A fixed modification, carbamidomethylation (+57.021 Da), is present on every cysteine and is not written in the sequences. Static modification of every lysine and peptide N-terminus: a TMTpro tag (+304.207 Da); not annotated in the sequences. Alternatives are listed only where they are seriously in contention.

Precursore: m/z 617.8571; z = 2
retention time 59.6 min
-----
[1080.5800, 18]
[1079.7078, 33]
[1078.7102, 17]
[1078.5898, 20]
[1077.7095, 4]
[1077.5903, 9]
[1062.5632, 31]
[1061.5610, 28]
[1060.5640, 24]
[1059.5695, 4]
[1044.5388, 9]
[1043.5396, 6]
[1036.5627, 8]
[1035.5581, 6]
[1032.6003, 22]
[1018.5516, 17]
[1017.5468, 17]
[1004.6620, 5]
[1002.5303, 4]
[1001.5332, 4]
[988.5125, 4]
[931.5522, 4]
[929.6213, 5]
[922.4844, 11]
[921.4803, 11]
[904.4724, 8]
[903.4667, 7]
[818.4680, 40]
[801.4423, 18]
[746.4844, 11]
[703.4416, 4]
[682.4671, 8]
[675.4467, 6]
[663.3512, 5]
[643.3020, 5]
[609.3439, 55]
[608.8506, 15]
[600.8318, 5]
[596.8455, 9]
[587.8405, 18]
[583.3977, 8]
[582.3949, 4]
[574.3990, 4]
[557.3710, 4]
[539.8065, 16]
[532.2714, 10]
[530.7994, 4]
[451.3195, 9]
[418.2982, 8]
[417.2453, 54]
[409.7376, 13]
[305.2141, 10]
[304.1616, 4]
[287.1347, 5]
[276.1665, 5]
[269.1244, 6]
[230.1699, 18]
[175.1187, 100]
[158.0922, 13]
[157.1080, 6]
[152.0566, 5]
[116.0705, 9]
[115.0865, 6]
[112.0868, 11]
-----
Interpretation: LREDLER
Estimated probability: 0.99
Monoisotopic mass: 1233.7002 Da; Precursor error: -0.4 ppm; Matched intensity: 45%; Cleavages seen: 6 of 6
Annotated peaks:
175.1187 y1
304.1616 y2
417.2453 y3
532.2714 y4
418.2982 b1
574.3990 b2
703.4416 b3
818.4680 b4
409.7376 b4^2+
931.5522 b5
530.7994 b6^2+
157.1080 y1-H2O
158.0922 y1-NH3
287.1347 y2-NH3
643.3020 y5-H2O
557.3710 b2-NH3
801.4423 b4-NH3
675.4467 a3
608.8506 precursor-H2O^2+
609.3439 precursor-NH3^2+
112.0868 imm. R-NH3
305.2141 cleaved tag

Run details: Derived from Homo sapiens. The proteins had been digested by trypsin. Spectra from Orbitrap Exploris 480, fragmentation method HCD.